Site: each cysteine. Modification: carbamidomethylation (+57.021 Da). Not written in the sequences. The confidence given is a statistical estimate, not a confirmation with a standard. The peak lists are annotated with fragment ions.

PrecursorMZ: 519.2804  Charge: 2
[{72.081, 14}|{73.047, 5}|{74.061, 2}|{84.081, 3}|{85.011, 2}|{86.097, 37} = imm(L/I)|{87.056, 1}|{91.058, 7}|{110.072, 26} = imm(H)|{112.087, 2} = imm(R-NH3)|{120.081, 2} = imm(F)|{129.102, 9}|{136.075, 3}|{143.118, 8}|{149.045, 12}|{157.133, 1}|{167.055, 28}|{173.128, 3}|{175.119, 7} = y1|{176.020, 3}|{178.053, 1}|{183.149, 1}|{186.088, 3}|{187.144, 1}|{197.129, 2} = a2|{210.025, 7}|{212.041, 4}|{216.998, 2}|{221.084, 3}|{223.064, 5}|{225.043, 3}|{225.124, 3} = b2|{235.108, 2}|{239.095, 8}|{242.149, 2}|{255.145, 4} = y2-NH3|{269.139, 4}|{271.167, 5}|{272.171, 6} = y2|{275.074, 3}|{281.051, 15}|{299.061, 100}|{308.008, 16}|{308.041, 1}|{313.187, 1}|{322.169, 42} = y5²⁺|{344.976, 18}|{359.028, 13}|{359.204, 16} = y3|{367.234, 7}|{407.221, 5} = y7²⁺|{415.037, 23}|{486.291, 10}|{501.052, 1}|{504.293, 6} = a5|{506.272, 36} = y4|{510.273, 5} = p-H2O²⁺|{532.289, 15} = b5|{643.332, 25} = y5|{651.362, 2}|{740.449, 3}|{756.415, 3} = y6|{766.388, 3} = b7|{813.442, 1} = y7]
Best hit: [Gln->pyro-Glu]-QLGIHFSPR (99%)
Elemental formula: C48H72N14O12
Matched intensity: 40%
Bond coverage: 7 of 8
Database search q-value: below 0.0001
From protein: PvdL (pvdL, Q9I157)
Order taken from the database: Q1-L2

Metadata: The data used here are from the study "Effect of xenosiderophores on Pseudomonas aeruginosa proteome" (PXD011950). Species of origin: Pseudomonas aeruginosa PAO1. Digestion: trypsin. Acquisition instrument: Q Exactive.